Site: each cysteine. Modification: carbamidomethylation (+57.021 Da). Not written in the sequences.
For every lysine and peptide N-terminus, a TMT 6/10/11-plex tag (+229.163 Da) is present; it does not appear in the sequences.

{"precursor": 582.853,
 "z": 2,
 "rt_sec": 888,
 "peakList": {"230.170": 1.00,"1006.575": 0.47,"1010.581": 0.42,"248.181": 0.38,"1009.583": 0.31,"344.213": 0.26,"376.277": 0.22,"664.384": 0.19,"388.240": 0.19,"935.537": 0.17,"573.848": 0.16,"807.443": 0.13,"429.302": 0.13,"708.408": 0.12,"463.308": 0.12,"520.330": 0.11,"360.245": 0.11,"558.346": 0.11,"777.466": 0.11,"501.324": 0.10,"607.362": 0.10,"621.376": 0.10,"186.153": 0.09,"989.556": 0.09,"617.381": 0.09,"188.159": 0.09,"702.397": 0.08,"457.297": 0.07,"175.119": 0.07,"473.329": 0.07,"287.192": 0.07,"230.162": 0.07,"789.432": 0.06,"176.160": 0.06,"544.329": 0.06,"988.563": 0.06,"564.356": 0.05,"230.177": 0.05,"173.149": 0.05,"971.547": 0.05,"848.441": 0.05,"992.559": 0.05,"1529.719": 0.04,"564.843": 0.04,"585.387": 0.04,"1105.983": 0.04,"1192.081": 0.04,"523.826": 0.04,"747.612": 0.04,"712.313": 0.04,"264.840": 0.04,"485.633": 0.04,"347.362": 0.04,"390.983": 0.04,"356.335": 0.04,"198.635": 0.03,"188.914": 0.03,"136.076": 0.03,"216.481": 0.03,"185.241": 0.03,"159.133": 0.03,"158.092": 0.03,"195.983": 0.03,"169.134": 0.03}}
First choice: GTLGSGSK
Chance of being right: 0.99
Modified residues: only the fixed ones
Molecular formula: C44[13C]8H91N11[15N]2O16
Intensity explained: 39%
Backbone bonds with an ion: 7 of 7
Fragment matches: 230.170 [tag ion], 287.192 [b1], 360.245 [a2], 376.277 [y1], 388.240 [b2], 463.308 [y2], 473.329 [a3], 501.324 [b3], 520.330 [y3], 558.346 [b4], 573.848 [parent-H2O++], 607.362 [y4], 664.384 [y5], 702.397 [b6], 777.466 [y6], 789.432 [b7]

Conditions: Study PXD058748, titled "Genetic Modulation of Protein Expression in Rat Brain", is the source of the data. The sample comes from Rattus norvegicus. Recorded for this sample: material: whole brain. Digestion protease: trypsin. Instrument: Orbitrap Fusion; fragmentation: HCD.